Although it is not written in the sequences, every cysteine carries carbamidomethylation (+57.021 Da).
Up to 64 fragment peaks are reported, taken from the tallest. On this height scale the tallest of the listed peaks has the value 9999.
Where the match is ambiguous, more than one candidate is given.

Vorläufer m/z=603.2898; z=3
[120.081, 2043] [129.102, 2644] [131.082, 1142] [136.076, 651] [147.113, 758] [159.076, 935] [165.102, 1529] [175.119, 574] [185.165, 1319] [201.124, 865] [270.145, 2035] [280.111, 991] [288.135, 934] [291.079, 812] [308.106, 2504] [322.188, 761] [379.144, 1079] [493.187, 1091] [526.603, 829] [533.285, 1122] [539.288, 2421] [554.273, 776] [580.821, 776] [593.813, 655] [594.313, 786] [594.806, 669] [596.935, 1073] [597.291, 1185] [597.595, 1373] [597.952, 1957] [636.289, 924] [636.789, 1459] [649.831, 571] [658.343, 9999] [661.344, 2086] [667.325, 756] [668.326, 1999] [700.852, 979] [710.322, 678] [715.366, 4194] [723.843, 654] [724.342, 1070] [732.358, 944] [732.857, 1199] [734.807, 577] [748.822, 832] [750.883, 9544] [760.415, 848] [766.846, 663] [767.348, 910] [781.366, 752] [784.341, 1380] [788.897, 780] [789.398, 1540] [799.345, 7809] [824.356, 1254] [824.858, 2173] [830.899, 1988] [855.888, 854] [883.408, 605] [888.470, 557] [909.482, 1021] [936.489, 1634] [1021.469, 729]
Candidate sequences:
1. FCANPSDKQVQVCVR | 0.99
Mods: only the fixed ones; Chemical formula: C75H122N24O24S2; Error: -1.6 ppm; Explained intensity: 40%; Residues whose order the peaks leave open: P5-K8, V12-V14
Identified fragments:
[120.081, 2043](imm F) [129.102, 2644](n/a) [131.082, 1142](n/a) [136.076, 651](n/a) [147.113, 758](n/a) [159.076, 935](n/a) [165.102, 1529](n/a) [175.119, 574](y1) [185.165, 1319](n/a) [201.124, 865](n/a) [270.145, 2035](n/a) [280.111, 991](a2) [288.135, 934](n/a) [291.079, 812](n/a) [308.106, 2504](b2) [322.188, 761](n/a) [379.144, 1079](b3) [493.187, 1091](b4) [526.603, 829](n/a) [533.285, 1122](y4) [539.288, 2421](n/a) [554.273, 776](n/a) [580.821, 776](n/a) [593.813, 655](n/a) [594.313, 786](n/a) [594.806, 669](n/a) [596.935, 1073](n/a) [597.291, 1185](parent-H2O 3+) [597.595, 1373](n/a) [597.952, 1957](n/a) [636.289, 924](n/a) [636.789, 1459](n/a) [649.831, 571](y11-NH3 2+) [658.343, 9999](y11 2+) [661.344, 2086](y5) [667.325, 756](n/a) [668.326, 1999](n/a) [700.852, 979](n/a) [710.322, 678](n/a) [715.366, 4194](y12 2+) [723.843, 654](n/a) [724.342, 1070](n/a) [732.358, 944](n/a) [732.857, 1199](n/a) [734.807, 577](n/a) [748.822, 832](n/a) [750.883, 9544](y13 2+) [760.415, 848](y6) [766.846, 663](n/a) [767.348, 910](n/a) [781.366, 752](n/a) [784.341, 1380](n/a) [788.897, 780](n/a) [789.398, 1540](n/a) [799.345, 7809](n/a) [824.356, 1254](n/a) [824.858, 2173](n/a) [830.899, 1988](y14 2+) [855.888, 854](n/a) [883.408, 605](n/a) [888.470, 557](y7) [909.482, 1021](n/a) [936.489, 1634](n/a) [1021.469, 729](n/a)

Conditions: Recorded for this sample: run type: standard. Fragment ions were generated by HCD. Sample: chemically synthesised peptides.